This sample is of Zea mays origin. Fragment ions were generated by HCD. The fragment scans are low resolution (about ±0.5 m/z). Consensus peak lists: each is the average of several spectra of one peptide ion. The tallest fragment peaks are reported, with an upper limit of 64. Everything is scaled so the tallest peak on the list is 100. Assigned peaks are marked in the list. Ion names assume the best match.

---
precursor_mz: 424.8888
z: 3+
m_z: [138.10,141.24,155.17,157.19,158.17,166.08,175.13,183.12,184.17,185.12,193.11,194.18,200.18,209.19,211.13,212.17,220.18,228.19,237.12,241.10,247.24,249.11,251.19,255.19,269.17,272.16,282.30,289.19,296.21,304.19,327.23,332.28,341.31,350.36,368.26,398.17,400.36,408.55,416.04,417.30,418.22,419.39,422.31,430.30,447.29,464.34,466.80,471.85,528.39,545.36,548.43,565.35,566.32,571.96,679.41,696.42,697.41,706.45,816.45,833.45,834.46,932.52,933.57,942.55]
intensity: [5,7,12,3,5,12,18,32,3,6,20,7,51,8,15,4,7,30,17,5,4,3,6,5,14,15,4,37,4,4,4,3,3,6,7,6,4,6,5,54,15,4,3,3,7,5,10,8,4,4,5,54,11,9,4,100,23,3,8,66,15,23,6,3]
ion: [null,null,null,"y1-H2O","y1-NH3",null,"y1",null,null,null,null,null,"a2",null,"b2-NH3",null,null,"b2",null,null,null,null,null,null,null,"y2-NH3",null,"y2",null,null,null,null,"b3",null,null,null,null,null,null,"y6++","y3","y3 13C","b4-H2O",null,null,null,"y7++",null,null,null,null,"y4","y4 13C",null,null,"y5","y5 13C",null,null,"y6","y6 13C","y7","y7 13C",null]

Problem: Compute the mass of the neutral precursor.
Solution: 1271.645 Da. Working: subtract the proton mass 1.00728 from the m/z, then multiply by 3.

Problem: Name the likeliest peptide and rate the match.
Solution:
1. LNIVHMFENR (99%)

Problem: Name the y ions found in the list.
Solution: y1, y2, y3, y4, y5, y6 and y7.